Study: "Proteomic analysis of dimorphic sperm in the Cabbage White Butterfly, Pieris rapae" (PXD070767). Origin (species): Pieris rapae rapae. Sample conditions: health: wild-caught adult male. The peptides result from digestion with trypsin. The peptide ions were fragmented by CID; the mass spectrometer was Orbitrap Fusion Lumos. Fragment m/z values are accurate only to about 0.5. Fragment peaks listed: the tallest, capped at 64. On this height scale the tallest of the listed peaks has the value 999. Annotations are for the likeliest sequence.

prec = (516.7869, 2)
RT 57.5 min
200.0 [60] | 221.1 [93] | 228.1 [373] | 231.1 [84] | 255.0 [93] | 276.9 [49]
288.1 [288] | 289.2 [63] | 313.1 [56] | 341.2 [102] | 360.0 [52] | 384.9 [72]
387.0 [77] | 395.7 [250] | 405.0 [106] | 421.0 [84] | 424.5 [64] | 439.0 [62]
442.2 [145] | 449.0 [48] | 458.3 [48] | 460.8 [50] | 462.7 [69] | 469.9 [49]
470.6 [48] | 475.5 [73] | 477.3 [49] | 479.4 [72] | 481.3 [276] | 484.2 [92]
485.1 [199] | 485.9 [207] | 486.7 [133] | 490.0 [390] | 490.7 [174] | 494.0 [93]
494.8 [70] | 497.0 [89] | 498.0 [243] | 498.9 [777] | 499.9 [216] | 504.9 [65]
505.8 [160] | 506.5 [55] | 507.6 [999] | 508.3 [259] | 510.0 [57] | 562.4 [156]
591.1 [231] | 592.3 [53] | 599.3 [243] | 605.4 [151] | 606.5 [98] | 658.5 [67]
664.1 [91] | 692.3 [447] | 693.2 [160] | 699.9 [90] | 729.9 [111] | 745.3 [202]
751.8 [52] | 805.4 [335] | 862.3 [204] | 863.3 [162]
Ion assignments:
y2 +LR	288.1
y4 +SD	490.0
y5 +T	591.1
y6 +T	692.3
y7 +L	805.4
y8 +G	862.3
b2 +[+57.0215]-IG	228.1
b3 +L	341.2
b4 +T	442.2
b7 +TSD	745.3
a2	200.0
a3	313.1
prec-H2O(2+)	507.6
y5 13C	592.3
y6 13C	693.2
Candidate: [+57.0215]-IGLTTSDLR (strong, 85%); else other (very weak, 15%)
Elemental formula: C43H77N13O16
Matched intensity: 40%
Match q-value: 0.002
Neutral mass: 1031.559 Da
Residues whose order the peaks leave open: S6-D7, L8-R9